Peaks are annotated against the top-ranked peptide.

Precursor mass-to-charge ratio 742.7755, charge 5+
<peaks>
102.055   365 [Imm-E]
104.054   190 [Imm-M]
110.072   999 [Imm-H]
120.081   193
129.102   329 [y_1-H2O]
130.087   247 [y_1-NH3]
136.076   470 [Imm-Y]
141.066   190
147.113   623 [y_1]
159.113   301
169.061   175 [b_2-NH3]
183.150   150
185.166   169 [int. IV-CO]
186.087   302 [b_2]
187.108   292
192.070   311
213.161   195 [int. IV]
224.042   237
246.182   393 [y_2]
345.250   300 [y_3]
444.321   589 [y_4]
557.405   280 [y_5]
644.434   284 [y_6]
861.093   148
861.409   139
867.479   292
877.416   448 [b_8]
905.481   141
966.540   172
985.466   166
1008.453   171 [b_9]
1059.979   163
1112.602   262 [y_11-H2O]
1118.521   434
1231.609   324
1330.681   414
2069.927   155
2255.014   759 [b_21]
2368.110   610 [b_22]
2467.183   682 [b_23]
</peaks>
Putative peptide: ANGVRTDYMEPVTHTESGTAHIVLAEGDNSIVVVK
Certainty: high
Mods: none
Calculated mass: 3708.8417 Da
Error: -0.2 ppm
Explained intensity: 68%
Bonds covered: 12 of 34
Source protein: Ribokinase (rbsK, P36945)
Residues: 76-110
Species: Bacillus subtilis
Neutral mass: 3708.841 Da
Order not shown by the fragments: A1-N2, G3-Y8, E10-H21, L24-N29

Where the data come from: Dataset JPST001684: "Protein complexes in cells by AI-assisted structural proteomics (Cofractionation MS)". Sample: Bacillus subtilis subsp. subtilis str. 168. Protein digestion was performed with trypsin. Measurements were performed with Q Exactive as the instrument.